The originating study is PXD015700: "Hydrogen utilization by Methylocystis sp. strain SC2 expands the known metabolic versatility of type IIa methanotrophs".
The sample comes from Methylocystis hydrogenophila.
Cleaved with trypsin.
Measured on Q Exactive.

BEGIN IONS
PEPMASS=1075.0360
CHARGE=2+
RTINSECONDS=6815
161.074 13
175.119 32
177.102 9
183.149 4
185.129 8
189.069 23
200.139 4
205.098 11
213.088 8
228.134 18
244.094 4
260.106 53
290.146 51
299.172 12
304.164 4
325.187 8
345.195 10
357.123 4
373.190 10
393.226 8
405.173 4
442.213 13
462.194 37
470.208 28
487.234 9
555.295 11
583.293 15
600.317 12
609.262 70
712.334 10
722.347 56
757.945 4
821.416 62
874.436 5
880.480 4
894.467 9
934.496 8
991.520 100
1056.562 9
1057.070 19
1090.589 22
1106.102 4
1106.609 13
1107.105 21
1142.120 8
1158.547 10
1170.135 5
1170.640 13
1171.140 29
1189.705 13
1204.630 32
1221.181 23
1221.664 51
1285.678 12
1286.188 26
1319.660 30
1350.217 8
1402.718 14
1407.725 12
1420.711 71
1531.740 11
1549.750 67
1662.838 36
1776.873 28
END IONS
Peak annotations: 161.074 (a2); 175.119 (y1); 177.102 (FG-CO internal); 185.129 (AL internal); 189.069 (b2); 200.139 (LN-CO internal); 205.098 (FG internal); 228.134 (LN internal); 260.106 (b3); 290.146 (y2); 299.172 (ALN internal); 345.195 (a4); 373.190 (b4); 405.173 (y3); 462.194 (y4); 470.208 (b5-NH3); 487.234 (b5); 583.293 (b6-NH3); 600.317 (b6); 609.262 (y5); 712.334 (b7-NH3); 722.347 (y6); 821.416 (y7); 934.496 (y8); 991.520 (y9); 1090.589 (y10); 1158.547 (b11); 1204.630 (y11); 1319.660 (y12); 1420.711 (y13); 1531.740 (y14-H2O); 1549.750 (y14); 1662.838 (y15); 1776.873 (y16)
Top hit: GMALNLETDNVGIVIFGDDR
Posterior probability: 99%
Calculated mass: 2148.0521 Da; Precursor error: +2.5 ppm; Intensity explained: 73%; Protein: ATP synthase subunit alpha (atpA, A0A3G8M7C4); Observed mass: 2148.057 Da; Residues whose order the peaks leave open: G1-M2